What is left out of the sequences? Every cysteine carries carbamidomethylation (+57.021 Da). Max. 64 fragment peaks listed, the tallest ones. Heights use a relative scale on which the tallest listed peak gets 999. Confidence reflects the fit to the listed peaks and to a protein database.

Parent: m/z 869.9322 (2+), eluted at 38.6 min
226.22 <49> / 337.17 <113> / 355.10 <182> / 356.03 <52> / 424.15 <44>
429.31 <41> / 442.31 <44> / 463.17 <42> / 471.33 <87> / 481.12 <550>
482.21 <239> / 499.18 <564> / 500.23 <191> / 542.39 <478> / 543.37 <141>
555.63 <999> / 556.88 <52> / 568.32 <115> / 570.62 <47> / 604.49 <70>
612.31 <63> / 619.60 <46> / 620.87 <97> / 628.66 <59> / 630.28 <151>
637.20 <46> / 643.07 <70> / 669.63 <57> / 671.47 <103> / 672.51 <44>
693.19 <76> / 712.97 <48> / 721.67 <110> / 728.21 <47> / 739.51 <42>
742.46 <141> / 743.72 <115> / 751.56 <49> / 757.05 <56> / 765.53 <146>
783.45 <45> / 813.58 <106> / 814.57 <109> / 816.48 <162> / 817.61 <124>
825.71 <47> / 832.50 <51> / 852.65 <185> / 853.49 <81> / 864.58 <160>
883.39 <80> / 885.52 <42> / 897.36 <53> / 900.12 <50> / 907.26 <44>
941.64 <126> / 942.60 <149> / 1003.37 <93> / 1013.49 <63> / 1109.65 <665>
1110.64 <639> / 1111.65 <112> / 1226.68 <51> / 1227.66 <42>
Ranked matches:
1) (-17.03)-QVSGSGMPAGAAAEPAKRA [firm, 99%]
Mods: cyclisation to pyroglutamate on the N-terminus
Formula: C72H119N23O25S
Monoisotopic mass: 1737.8468 Da
Error: +1.7 ppm
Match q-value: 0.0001
Measured neutral mass: 1737.850 Da
Residues whose order the peaks leave open: V2-S3, P8-A9, G10-A11, P15-A19
Ion assignments: b4-H2O+ 337.17, b4+ 355.10, b4+ isotope 356.03, b5-H2O+ 424.15, b5+ 442.31, y10++ or a6+ 471.33, b6-H2O+ 481.12, b6+ 499.18, b6+ isotope 500.23, y5+ 542.39, y5+ isotope 543.37, y12++ 555.63, b7-H2O+ 612.31, y13++ 620.87, b7+ 630.28, y6+ 671.47, y6+ isotope 672.51, y16++ 721.67, y7+ 742.46, y8+ 813.58, y18++ 814.57, y10+ 941.64, y12+ 1109.65

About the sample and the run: Sampled organism(s): Methylorubrum extorquens PA1. Sample details: strain: PA1; material: bacterial cells; setting: in planta (Arabidopsis thaliana phyllosphere). Protein cleavage by trypsin. Spectra from Orbitrap Fusion, fragmentation method HCD. Low-resolution MS/MS; allow 0.5 m/z on fragment masses.